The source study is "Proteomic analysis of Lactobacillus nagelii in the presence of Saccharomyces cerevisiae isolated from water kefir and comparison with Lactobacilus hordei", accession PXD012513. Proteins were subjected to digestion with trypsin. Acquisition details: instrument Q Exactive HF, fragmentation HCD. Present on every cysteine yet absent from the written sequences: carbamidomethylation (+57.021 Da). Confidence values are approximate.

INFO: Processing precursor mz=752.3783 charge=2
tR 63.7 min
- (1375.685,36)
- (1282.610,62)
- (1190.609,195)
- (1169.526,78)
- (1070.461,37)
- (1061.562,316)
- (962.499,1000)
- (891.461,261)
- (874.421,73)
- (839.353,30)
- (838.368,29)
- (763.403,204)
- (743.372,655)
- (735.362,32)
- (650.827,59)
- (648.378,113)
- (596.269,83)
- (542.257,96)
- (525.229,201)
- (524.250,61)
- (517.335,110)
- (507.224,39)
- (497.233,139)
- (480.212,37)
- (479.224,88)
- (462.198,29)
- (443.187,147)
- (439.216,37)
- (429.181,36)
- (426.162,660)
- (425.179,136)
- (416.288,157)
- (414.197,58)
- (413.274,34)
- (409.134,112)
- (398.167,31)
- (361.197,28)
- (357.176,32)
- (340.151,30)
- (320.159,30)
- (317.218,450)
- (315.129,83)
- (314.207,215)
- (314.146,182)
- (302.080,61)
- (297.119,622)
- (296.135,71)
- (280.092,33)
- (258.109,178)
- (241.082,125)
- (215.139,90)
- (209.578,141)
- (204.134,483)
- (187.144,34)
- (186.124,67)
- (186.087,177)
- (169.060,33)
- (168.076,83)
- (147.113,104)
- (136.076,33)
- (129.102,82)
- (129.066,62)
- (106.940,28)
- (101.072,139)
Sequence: QGQEVAQDMTVLGK
Estimated confidence: 99%
Mods: none
Formula: C62H106N18O23S
Theoretical neutral mass: 1502.7399 Da
Error: +1.4 ppm
Share of listed intensity explained: 85%
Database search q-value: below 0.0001
Protein match: Probable phosphoketolase (BSQ49_05445, A0A3Q8CC37)
Position in protein: 387-400
Organism: Liquorilactobacillus hordei
Measured neutral mass: 1502.742 Da
Residues the ladder does not order: none
Fragment annotation: 101.072: a_1, 129.102: y_1-H2O, 147.113: y_1, 168.076: b_2-H2O, 169.060: b_2-NH3, 186.087: b_2, 186.124: y_2-H2O, 204.134: y_2, 258.109: internal QE, 296.135: b_3-H2O, 297.119: b_3-NH3, 314.146: b_3, 314.207: internal TVL, 315.129: internal GQE, 317.218: y_3, 357.176: internal QEV, 414.197: internal GQEV, 416.288: y_4, 425.179: b_4-H2O, 426.162: b_4-NH3, 443.187: b_4, 517.335: y_5, 524.250: b_5-H2O, 525.229: b_5-NH3, 542.257: b_5, 596.269: b_6-NH3, 648.378: y_6, 650.827: y_12-H2O^2+, 743.372: prec-H2O^2+, 763.403: y_7, 838.368: b_8-H2O, 839.353: b_8-NH3, 891.461: y_8, 962.499: y_9, 1061.562: y_10, 1070.461: b_10-H2O, 1169.526: b_11-H2O, 1190.609: y_11, 1282.610: b_12-H2O, 1375.685: y_13